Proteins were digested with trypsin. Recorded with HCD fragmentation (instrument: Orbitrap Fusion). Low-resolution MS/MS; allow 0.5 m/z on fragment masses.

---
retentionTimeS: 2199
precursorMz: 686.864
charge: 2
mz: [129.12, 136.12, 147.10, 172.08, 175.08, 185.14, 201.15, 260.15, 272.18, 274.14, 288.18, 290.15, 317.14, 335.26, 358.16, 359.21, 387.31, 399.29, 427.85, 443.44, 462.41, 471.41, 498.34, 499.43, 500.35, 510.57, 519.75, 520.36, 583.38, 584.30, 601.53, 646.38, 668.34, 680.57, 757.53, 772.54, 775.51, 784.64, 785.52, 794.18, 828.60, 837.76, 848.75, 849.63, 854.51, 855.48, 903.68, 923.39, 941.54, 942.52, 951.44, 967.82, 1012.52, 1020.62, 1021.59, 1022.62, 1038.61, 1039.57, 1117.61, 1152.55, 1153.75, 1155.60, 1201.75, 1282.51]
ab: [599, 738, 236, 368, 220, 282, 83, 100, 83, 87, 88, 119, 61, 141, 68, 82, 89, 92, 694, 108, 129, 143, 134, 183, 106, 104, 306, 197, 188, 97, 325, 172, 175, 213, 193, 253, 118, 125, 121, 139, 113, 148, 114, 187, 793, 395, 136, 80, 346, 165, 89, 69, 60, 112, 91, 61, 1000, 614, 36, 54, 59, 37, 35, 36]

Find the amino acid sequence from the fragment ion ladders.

The precursor is at m/z 686.864, its charge is 2+, and its neutral mass is 1371.713 Da.

Start at 19.018 (water plus a proton) and follow the y series from the C-terminus:
y1 175.08: +156.06 = R
y2 274.14: +99.06 = V
y3 387.31: +113.17 = L/I
y5 583.38: +196.07 = a gap, perhaps P + V
y7 757.53: +174.15 = a gap, perhaps A + C, or S + S
y8 854.51: +96.98 = P
y9 941.54: +87.03 = S
y10 1038.61: +97.07 = P
y11 1201.75: +163.14 = Y
From the last y ion to the whole peptide (MH+): 170.97 = a gap, perhaps G + N

b-ion series, N-terminus onward, starting at 1.007 (a proton):
b2 172.08: +171.07 = a gap, perhaps G + N
b3 335.26: +163.18 = Y

Reading, N- to C-terminus: <171.07>YPSP<174.15><196.07>LVR (unresolved stretches are given as masses). Any L could be I.

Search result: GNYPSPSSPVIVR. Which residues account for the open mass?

GN weighs 171.064, for the gap of 171.07.
SS weighs 174.064, for the gap of 174.15.
PV weighs 196.121, for the gap of 196.07.
The peptide's calculated mass is 1371.715 Da.

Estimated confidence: confident, 99%
Assignments:
1038.61: y10
854.51: y8
136.12: Y immonium
427.85: y8^2+
1039.57: y10 iso1
855.48: y8 iso1
172.08: b2
941.54: y9
601.53: y11^2+
519.75: y10^2+
175.08: y1
757.53: y7
583.38: y5
942.52: y9 iso1
471.41: y9^2+
335.26: b3
462.41: y9-H2O^2+
1020.62: y10-H2O
584.30: y5 iso1
387.31: y3
274.14: y2
923.39: y9-H2O
317.14: b3-H2O
1201.75: y11